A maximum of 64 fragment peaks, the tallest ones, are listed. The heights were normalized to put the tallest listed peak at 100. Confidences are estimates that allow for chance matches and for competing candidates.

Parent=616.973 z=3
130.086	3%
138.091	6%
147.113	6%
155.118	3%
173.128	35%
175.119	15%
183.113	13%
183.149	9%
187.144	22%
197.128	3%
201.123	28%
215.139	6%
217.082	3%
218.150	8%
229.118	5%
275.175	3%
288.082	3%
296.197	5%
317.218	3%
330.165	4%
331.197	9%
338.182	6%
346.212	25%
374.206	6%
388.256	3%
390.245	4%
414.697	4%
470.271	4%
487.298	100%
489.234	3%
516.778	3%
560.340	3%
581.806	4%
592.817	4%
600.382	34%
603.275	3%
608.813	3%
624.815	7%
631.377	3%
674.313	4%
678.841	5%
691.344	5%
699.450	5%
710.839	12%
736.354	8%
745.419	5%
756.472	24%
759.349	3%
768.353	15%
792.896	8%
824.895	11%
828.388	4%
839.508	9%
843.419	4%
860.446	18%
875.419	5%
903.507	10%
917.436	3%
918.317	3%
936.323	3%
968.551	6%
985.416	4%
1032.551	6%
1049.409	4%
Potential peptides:
1) VTLDGDSEEM[+15.9949]GVIPSKR (0.99)
Modified residues: oxidation on M10; Elemental formula: C76H129N21O30S; Explained intensity: 72%; Protein: Disks large homolog 2 (Dlg2, Q91XM9)
Explained peaks: y1+ = 175.119, y3+ = 390.245, y4+ = 487.298, y5+ = 600.382, y6+ = 699.450, y7+ = 756.472, y8+ = 903.507, y9+ = 1032.551, y9++ = 516.778, y11++ = 624.815, y13++ = 710.839, y14++ = 768.353, y15++ = 824.895, y16++ = 875.419, b2+ = 201.123, y4-NH3+ = 470.271, y8-CH4SO+ = 839.508, y9-CH4SO+ = 968.551, y11-CH4SO++ = 592.817, y13-CH4SO++ = 678.841, y14-CH4SO++ = 736.354, y14-H2O++ = 759.349, y15-CH4SO++ = 792.896, y16-CH4SO++ = 843.419, b2-H2O+ = 183.113, b3-H2O+ = 296.197, a2+ = 173.128, int TL-CO = 187.144, int TL-H2O = 197.128, int TL = 215.139, int SE = 217.082, int LD = 229.118, int DGD = 288.082, int TLD = 330.165

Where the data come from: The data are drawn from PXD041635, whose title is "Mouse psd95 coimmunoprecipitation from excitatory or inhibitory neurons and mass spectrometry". The sample originates from Mus musculus. Sample details: genotype: PSD95-GFP knock-in, Cre in vGAT inhibitory neurons; neuron type: inhibitory; extract: GFP nanobody pull-down of PSD95 complexes. Protein cleavage by trypsin. For these measurements the instrument was LTQ and fragmentation was done by HCD.